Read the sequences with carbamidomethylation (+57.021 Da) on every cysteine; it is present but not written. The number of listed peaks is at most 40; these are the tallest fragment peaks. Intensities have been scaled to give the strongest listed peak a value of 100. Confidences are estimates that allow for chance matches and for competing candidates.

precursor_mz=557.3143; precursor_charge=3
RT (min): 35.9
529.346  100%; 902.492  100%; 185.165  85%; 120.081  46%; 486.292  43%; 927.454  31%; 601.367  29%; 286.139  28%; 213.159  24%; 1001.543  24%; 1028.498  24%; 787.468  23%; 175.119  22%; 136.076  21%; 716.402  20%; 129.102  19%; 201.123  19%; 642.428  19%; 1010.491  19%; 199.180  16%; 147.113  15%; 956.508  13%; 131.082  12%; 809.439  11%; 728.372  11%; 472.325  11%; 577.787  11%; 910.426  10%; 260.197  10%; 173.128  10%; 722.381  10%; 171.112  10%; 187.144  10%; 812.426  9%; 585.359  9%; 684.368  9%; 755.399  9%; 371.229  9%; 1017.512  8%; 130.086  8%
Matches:
  LLDRGEAGDTLGALLR | almost certain, 99%
Modified residues: none
Calculated mass: 1668.9159 Da
Matched intensity: 32%
Fragment ions:
y1: 175.119
a2: 199.180
y4: 472.325
y5: 529.346
y6: 642.428
b6: 684.368
y14++: 722.381
b7: 755.399
b8: 812.426
b9-NH3: 910.426
b9: 927.454
b10-H2O: 1010.491
b10: 1028.498

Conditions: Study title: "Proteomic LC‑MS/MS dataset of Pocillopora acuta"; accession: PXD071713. The sample was taken from Pocillopora acuta. Proteins were subjected to digestion with trypsin. Setup: Q Exactive HF, HCD.